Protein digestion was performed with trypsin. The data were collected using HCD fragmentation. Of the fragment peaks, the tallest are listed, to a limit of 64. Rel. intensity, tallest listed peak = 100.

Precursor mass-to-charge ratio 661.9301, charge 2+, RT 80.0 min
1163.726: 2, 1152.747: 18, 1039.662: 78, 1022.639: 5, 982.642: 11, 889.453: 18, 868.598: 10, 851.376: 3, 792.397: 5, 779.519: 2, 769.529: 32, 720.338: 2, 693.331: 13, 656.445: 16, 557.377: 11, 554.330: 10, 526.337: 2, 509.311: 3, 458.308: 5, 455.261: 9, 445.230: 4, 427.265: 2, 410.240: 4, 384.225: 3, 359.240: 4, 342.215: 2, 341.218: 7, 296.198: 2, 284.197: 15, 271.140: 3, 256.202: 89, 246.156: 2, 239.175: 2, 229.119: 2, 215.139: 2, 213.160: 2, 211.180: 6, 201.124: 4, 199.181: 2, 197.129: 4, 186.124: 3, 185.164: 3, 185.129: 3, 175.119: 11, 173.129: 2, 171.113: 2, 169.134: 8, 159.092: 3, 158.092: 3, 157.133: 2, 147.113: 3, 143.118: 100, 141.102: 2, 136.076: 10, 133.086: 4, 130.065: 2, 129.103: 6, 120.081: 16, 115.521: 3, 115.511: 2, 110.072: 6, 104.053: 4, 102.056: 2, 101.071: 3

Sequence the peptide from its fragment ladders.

Neutral mass 1321.846 Da (precursor m/z 661.9301, 2+).

y ladder from the C-terminus, baseline water + proton = 19.018:
y1 175.119: +156.101 = R
y2 246.156: +71.037 = A
y3 359.240: +113.084 = L/I
y4 458.308: +99.068 = V
y5 557.377: +99.069 = V
y6 656.445: +99.068 = V
y7 769.529: +113.084 = L/I
y8 868.598: +99.069 = V
y9 982.642: +114.044 = N
y10 1039.662: +57.020 = G
y11 1152.747: +113.085 = L/I
The whole peptide (MH+) lies 170.11 above the last y ion, matching L/I with the terminal +57.02

b series | from N-terminus | start H+ (1.007):
b1 171.113: +170.106 = L/I with the terminal +57.02
b2 284.197: +113.084 = L/I
b3 341.218: +57.021 = G
b4 455.261: +114.043 = N
b5 554.330: +99.069 = V

The peptide matched here is (+57.02)-LLGNVLVVVLAR; its mass is calculated as 1321.845 Da. Caveat: nothing in these steps tells L from I.

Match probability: 85%
Peak annotations: a1 (143.12), a2 (256.20), y10 (1039.66), y7 (769.53), y11 (1152.75), y6 (656.45), b2 (284.20), y5 (557.38), y9 (982.64), y1 (175.12), b5 (554.33), y8 (868.60), b4 (455.26), b3 (341.22), y10-NH3 (1022.64), y4 (458.31), y3 (359.24), LA internal (185.13), GNV internal (271.14), LGNV internal (384.23), y1-NH3 (158.09), VL-CO internal (185.16), VL internal (213.16), y2 (246.16), LA-CO internal (157.13), y3-NH3 (342.22), a5 (526.34), a4 (427.27), b1 (171.11)